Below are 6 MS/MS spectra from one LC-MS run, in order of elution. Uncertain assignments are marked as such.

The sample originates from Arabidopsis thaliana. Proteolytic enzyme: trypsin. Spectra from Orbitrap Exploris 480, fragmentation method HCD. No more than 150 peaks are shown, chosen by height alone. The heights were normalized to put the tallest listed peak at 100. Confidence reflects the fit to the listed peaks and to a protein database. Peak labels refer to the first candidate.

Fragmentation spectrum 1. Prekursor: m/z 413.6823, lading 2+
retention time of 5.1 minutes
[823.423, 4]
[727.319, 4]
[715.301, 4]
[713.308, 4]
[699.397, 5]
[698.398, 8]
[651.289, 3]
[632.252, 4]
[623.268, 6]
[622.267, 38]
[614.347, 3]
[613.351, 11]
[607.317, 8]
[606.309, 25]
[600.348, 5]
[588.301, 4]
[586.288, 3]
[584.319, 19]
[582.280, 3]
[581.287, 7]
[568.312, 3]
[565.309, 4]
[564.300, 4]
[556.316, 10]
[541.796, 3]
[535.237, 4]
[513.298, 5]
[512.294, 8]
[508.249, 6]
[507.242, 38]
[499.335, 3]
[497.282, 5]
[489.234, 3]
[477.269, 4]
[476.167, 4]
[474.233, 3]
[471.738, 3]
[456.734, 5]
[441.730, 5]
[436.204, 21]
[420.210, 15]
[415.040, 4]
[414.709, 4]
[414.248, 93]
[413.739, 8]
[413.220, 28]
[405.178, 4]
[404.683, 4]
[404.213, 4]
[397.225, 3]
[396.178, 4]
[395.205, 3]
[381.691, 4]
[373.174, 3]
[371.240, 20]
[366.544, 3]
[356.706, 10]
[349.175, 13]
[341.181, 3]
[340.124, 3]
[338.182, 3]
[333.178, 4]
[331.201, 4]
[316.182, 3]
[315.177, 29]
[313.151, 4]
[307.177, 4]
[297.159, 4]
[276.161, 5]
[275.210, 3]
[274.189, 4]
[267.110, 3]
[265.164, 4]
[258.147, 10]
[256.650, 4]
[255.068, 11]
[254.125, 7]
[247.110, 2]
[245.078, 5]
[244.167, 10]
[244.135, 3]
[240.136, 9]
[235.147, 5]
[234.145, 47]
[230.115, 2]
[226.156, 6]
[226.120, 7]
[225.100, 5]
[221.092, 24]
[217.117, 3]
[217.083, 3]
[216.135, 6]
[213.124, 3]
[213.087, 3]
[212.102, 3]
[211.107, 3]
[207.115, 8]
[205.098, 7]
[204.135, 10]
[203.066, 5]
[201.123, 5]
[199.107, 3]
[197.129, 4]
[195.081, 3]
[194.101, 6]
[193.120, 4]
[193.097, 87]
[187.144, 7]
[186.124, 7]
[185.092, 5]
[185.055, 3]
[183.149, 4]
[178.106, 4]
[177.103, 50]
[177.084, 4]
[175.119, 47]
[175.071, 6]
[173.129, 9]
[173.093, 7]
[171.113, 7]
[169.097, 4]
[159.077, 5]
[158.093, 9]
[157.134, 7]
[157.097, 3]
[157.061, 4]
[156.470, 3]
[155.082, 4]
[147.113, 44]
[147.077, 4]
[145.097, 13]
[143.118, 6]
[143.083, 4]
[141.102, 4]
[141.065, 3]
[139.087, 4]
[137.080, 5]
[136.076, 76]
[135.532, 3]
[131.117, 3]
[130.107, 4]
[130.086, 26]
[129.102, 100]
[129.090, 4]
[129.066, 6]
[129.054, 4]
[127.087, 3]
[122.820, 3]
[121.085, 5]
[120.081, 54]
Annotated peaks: 120.081: imm. F | 121.085: imm. F isotope | 129.102: y1-H2O | 130.086: y1-NH3 | 130.107: y1-H2O isotope | 147.113: y1 | 177.103: a2 | 178.106: a2 isotope | 205.098: b2 | 258.147: y2-H2O | 333.178: y3 | 404.683: precursor-H2O++ | 420.210: y4 | 535.237: y5 | 622.267: y6 | 623.268: y6 isotope
Sequences that fit:
* GFSDSGEK | 0.85
* other | 0.15
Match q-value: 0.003
Neutral mass: 825.350 Da

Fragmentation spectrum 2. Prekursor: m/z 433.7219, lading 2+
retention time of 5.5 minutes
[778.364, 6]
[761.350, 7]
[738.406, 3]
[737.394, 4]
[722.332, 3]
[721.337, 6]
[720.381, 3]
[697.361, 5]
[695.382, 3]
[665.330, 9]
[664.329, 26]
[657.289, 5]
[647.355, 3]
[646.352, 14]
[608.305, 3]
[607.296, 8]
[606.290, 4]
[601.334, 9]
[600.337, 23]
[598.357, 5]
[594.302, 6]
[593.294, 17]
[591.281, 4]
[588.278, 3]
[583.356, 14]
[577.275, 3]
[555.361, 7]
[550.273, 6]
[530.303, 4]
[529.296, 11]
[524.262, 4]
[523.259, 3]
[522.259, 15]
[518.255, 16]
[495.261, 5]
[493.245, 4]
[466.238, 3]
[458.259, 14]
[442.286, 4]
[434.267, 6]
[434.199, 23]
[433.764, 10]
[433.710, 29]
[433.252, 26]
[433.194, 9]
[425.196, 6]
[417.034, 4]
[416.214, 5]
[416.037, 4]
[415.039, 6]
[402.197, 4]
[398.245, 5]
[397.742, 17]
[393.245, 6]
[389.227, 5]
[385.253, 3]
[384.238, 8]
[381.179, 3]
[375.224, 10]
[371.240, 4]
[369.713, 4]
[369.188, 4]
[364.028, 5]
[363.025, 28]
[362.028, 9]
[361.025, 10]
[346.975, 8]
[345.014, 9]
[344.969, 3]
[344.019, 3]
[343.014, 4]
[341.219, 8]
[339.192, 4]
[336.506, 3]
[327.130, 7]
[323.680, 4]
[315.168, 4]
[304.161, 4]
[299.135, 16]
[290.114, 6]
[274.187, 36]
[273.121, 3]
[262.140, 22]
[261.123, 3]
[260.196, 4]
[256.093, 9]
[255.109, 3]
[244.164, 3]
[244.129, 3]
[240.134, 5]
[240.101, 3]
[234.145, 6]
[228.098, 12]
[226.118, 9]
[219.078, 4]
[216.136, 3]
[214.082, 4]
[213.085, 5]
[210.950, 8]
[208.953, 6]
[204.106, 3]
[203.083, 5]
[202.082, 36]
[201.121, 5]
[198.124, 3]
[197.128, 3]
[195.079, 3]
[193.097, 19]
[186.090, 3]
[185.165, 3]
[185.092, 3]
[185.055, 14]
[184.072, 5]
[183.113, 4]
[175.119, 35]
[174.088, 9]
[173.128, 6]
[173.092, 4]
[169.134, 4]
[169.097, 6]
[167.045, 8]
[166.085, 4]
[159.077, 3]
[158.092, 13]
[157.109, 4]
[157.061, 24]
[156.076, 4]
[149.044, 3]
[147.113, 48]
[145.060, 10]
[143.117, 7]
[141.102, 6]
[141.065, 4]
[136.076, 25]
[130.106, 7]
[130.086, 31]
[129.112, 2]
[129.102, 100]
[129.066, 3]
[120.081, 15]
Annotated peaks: nothing assigned
Sequences that fit: no peptide assigned
Neutral mass: 865.429 Da

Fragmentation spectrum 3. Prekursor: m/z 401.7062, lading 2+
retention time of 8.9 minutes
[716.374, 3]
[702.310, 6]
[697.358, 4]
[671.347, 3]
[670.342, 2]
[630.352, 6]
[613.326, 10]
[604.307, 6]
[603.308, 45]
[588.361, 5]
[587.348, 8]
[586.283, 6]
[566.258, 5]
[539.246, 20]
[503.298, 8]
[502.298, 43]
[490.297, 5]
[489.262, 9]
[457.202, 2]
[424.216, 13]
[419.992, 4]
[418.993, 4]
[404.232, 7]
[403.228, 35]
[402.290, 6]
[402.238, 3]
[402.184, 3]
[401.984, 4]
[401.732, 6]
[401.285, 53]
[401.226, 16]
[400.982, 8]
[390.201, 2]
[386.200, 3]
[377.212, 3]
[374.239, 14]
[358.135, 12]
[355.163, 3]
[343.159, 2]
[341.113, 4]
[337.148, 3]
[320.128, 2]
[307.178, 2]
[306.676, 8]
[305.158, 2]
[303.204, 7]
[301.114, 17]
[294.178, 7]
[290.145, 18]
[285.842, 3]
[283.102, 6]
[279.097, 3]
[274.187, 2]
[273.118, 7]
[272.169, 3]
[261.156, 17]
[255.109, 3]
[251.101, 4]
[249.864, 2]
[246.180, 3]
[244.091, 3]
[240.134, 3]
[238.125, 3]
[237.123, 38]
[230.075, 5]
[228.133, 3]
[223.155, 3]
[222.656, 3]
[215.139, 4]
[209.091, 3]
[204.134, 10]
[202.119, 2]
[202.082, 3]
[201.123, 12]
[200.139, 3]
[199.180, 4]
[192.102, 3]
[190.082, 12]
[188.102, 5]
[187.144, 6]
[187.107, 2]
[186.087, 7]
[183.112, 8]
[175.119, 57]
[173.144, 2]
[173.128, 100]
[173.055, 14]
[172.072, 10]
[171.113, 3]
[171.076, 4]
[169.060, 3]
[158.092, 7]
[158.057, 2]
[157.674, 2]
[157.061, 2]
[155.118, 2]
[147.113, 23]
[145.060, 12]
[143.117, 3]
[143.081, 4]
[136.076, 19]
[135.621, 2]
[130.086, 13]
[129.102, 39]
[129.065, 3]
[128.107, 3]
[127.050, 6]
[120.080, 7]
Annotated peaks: nothing assigned
Sequences that fit: no reliable match
Neutral mass: 801.398 Da

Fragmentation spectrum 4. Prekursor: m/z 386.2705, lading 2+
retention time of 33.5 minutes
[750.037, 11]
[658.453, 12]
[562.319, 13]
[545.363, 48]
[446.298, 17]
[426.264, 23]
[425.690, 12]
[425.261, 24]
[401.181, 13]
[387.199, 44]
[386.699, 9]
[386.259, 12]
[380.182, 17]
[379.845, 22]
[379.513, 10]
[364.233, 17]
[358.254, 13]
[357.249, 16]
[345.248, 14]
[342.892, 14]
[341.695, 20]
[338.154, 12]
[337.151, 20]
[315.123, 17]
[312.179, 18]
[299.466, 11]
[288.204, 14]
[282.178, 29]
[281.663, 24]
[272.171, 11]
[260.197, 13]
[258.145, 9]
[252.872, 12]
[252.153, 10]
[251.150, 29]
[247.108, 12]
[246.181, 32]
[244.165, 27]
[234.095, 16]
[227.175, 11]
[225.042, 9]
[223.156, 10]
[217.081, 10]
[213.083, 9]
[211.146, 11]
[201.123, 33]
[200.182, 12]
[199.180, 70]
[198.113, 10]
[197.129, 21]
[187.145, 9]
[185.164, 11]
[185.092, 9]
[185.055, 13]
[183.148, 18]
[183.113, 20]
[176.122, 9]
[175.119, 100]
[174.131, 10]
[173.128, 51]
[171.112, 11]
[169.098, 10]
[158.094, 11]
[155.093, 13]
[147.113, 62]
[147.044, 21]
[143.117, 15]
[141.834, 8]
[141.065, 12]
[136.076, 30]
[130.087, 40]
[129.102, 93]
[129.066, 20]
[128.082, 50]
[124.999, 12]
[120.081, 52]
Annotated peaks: 129.102: y1-H2O | 130.087: y1-NH3 | 147.113: y1 | 199.180: a2 | 200.182: a2 isotope | 227.175: b2 | 246.181: y2 | 345.248: y3 | 446.298: y4 | 545.363: y5 | 658.453: y6
Sequences that fit:
* LIVTVVK | 0.95
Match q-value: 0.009
Neutral mass: 770.526 Da

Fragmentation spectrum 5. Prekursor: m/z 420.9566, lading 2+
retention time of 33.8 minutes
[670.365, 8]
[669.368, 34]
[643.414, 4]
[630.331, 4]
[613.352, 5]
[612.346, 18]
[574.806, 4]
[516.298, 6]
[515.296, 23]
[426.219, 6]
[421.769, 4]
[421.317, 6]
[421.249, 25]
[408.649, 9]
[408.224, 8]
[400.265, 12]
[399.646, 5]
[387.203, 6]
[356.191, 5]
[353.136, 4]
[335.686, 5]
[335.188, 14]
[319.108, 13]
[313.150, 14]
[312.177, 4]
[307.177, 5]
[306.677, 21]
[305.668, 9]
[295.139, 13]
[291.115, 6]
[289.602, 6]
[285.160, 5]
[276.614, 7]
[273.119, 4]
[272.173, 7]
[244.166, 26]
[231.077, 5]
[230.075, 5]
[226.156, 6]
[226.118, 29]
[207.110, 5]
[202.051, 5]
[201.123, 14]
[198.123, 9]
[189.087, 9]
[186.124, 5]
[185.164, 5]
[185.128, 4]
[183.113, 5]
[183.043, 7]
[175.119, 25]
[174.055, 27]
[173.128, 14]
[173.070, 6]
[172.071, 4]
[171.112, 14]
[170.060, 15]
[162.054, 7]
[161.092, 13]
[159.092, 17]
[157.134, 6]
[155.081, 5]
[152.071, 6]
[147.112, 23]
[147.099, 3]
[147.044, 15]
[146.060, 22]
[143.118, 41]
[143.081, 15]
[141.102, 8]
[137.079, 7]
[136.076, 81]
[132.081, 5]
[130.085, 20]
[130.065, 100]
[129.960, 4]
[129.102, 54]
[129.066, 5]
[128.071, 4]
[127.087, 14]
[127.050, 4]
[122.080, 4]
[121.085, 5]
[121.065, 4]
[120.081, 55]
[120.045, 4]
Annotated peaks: nothing assigned
Sequences that fit: no confident match
Neutral mass: 839.899 Da

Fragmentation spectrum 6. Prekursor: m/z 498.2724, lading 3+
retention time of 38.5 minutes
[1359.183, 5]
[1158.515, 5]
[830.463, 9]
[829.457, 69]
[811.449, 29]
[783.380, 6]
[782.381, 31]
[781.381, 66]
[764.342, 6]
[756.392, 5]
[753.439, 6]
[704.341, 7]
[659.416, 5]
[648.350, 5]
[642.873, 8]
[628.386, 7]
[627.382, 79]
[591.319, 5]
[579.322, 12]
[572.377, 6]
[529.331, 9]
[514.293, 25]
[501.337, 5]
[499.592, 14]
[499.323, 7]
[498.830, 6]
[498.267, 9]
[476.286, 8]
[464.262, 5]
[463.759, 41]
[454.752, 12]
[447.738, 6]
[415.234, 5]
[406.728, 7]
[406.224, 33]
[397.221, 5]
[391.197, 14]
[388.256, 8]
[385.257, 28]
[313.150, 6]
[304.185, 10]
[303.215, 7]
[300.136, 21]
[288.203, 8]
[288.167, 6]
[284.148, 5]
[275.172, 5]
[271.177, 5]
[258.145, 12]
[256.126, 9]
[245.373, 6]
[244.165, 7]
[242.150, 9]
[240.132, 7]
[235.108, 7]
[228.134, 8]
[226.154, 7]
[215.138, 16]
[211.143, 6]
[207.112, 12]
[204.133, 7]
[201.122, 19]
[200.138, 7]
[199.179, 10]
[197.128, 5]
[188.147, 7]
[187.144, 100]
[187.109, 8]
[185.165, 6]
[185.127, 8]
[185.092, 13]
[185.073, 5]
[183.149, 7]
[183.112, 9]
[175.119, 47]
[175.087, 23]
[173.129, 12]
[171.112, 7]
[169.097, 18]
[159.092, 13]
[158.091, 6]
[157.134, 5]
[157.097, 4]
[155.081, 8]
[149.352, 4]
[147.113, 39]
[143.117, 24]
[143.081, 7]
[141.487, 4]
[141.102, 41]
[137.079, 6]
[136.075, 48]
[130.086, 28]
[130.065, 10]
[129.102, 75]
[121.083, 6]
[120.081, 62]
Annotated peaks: 120.081: imm. F | 121.083: imm. F isotope | 129.102: y1-H2O | 130.086: y1-NH3 | 147.113: y1 | 258.145: y2-NH3 | 275.172: y2 | 388.256: y3 | 476.286: b4 | 501.337: y4 | 572.377: y5 | 591.319: b5 | 659.416: y6
Sequences that fit:
* KFSLDDQSAILQK | 0.90
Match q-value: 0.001
Neutral mass: 1491.795 Da